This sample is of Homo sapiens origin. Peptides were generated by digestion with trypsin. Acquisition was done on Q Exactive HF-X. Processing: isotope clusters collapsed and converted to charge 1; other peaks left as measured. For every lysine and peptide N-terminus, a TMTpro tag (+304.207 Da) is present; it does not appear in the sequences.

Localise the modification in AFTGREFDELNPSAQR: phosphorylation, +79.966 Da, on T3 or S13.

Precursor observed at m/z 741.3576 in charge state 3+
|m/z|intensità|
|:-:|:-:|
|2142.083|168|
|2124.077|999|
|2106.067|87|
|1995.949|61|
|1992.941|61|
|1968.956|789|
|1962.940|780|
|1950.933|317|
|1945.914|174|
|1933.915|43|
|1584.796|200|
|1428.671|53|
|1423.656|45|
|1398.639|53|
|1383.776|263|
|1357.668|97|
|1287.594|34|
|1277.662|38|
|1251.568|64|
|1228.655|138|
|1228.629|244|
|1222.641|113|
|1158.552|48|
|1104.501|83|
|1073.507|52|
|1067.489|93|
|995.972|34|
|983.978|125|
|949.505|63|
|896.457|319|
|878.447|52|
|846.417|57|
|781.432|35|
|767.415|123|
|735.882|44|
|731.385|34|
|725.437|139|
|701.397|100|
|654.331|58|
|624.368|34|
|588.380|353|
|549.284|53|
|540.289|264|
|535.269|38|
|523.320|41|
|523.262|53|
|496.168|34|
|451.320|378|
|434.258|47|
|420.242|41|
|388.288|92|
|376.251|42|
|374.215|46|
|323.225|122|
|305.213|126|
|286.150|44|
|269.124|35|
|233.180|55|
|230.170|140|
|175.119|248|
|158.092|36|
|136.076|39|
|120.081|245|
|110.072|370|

The modification is on S13: AFTGREFDELNPS(+79.97)AQR. Fits S13, not T3: b_8 at 1228.629, b_9 at 1357.668 and b_11 at 1584.796.

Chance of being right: 0.99
Fragment ions: y_1 at 175.119, y_3 at 374.215, b_1 at 376.251, b_2 at 523.320, b_3 at 624.368, b_8 at 1228.629, b_9 at 1357.668, b_10^2+ at 735.882, b_11 at 1584.796, y_1-NH3 at 158.092, y_2-NH3 at 286.150, y_5-H3PO4 at 540.289, y_6-H3PO4 at 654.331, y_7-H3PO4 at 767.415, y_8-H3PO4 at 896.457, y_10-H3PO4 at 1158.552, y_11-H3PO4 at 1287.594, b_6-NH3 at 949.505, Imm-F at 120.081, tag ion at 305.213